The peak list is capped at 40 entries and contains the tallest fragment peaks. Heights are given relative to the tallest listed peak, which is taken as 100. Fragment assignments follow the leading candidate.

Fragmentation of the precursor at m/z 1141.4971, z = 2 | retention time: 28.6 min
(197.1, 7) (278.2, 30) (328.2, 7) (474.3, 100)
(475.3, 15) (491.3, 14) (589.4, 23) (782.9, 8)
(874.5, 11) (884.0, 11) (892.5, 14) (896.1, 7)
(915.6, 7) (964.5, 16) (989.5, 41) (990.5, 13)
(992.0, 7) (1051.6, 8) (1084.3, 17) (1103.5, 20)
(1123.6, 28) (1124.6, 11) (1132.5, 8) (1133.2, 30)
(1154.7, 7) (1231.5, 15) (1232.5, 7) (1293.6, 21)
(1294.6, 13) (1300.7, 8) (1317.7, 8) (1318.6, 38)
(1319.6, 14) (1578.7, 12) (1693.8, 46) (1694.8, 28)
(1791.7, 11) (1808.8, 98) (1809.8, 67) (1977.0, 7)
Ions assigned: 278.2: y2, 474.3: y4, 589.4: y5, 964.5: y8, 1051.6: y9, 1293.6: y11, 782.9: y13++, 884.0: y15++, 992.0: y17++, 1084.3: y19++, 874.5: b8, 989.5: b9, 1103.5: b10, 1231.5: b11, 1318.6: b12, 1578.7: b14, 1693.8: b15, 1808.8: b16, 1300.7: b12-H2O, 1791.7: b16-NH3, 896.1: b16-H2O++, 1977.0: a18, 1132.5: p-H2O++, 475.3: y4 13C, 990.5: b9 13C, 1232.5: b11 13C, 1294.6: y11 13C, 1319.6: b12 13C, 1694.8: b15 13C, 1809.8: b16 13C
Best candidate: DAISESDRN(+0.98)NQSPYDDPVMK
P(correct): 0.95
PTMs: deamidation on N9 | Elemental formula: C93H144N26O39S | Calculated mass: 2280.9805 Da | Share of listed intensity explained: 84% | Bonds covered: 13 of 19

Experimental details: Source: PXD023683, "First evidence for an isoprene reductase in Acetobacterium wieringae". Sample details: organism: enrichment culture (Acetobacterium wieringae and Comamonas sp.); material: cells; medium: H2/bicarbonate minimal medium; treatment: no isoprene; time: 10 days. Proteins were cut into peptides with trypsin. Spectra were recorded on Orbitrap Fusion Lumos using HCD fragmentation. Low-resolution MS/MS; allow 0.5 m/z on fragment masses.